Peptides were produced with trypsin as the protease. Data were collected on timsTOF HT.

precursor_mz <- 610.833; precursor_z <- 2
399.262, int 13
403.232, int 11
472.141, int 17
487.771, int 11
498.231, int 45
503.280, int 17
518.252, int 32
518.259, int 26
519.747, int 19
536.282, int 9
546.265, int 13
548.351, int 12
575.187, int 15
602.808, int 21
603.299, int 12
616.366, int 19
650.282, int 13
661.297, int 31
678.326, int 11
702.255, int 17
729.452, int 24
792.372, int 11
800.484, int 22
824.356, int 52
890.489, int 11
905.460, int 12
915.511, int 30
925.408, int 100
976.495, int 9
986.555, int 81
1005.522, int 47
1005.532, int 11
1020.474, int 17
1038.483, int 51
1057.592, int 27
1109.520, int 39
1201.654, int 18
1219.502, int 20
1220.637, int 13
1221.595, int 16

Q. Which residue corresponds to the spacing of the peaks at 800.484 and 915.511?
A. The two peaks differ by 115.027; this matches aspartate (D), residue mass 115.027.

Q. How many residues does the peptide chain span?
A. It has 12 residues.

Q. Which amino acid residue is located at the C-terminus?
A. That is lysine (K).

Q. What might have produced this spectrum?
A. YAADALLAVDAK
Conf.: 99%
Other candidates: none in contention

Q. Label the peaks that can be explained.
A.
  503.28 y5
  616.37 y6
  729.45 y7
  800.48 y8
  915.51 y9
  986.56 y10
  1057.59 y11